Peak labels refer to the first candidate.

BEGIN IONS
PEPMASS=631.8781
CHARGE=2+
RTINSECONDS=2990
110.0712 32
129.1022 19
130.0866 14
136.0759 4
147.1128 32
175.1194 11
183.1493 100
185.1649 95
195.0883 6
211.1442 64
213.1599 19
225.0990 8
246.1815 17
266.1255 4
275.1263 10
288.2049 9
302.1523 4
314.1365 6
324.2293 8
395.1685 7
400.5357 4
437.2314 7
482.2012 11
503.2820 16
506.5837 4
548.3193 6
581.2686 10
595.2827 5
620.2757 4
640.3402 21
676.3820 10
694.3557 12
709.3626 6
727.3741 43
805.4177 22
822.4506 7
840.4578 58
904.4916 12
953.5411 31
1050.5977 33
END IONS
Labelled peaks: 147.1128 y1 +K; 246.1815 y2 +V; 503.2820 y4 +QE; 640.3402 y5 +H; 727.3741 y6 +S; 840.4578 y7 +L; 953.5411 y8 +L; 1050.5977 y9 +P; 213.1599 b2 +LV; 129.1022 y1-H2O; 130.0866 y1-NH3; 709.3626 y6-H2O; 822.4506 y7-H2O; 185.1649 a2; 183.1493 internal PL-CO; 211.1442 internal PL; 225.0990 internal SH; 266.1255 internal HQ; 324.2293 internal PLL; 395.1685 internal HQE; 482.2012 internal SHQE; 548.3193 internal PLLSH; 676.3820 internal PLLSHQ; 110.0712 imm(H)
Shortlist: {"LVPLLSHQEVK": "99%"}
PTMs: none
Elemental formula: C58H99N15O16
Share of listed intensity explained: 84%
Residues whose order the peaks leave open: L1-V2, Q8-E9

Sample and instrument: The sample is from Homo sapiens. The experiment used HCD for fragmentation.